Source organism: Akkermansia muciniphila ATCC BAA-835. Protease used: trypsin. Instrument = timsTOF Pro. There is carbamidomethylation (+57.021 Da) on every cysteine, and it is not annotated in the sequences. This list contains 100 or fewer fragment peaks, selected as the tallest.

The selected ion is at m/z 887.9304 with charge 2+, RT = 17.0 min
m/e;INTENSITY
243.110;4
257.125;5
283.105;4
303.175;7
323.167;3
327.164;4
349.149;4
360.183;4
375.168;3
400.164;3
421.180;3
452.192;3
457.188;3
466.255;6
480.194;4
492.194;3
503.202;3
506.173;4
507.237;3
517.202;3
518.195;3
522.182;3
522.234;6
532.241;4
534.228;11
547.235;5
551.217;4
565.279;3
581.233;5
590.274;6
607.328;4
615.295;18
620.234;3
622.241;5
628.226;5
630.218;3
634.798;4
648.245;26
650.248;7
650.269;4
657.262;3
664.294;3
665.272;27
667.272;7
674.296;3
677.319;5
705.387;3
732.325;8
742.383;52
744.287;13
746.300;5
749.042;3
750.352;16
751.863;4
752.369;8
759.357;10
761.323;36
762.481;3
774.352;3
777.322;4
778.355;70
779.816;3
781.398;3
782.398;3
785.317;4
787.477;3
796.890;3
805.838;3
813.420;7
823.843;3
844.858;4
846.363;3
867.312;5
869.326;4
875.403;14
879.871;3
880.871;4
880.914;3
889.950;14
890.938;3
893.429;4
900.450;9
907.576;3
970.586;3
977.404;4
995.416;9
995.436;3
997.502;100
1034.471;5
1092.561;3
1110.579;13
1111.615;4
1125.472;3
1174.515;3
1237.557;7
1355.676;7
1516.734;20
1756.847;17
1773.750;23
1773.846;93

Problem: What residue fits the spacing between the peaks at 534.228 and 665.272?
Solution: The match is methionine (M): gap 131.044, residue mass 131.040.

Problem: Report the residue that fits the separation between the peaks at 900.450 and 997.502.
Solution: Here the gap is 97.052, a match for proline (P) with its residue mass of 97.053.

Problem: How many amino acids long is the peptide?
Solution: Residue count: 16.

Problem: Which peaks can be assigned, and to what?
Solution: y2+ 303.175; y4+ 532.241; y6+ 742.383; y7+ 813.420; y8+ 900.450; y9+ 997.502; y10+ 1110.579; y12+ 1355.676; b3+ 257.125; b5+ 534.228; b6+ 665.272; b7+ 778.355; b8+ 875.403; y10-H2O+ 1092.561; b5-NH3+ 517.202; b6-NH3+ 648.245; b7-NH3+ 761.323; a7+ 750.352; int AYN 349.149; int YNML 522.234

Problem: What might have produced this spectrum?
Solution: NAAYNMLPSAPINDQR, very high, 99%

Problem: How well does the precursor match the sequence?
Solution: theoretical_mz=887.9307; error=-0.3 ppm.

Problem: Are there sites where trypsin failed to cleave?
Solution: None present.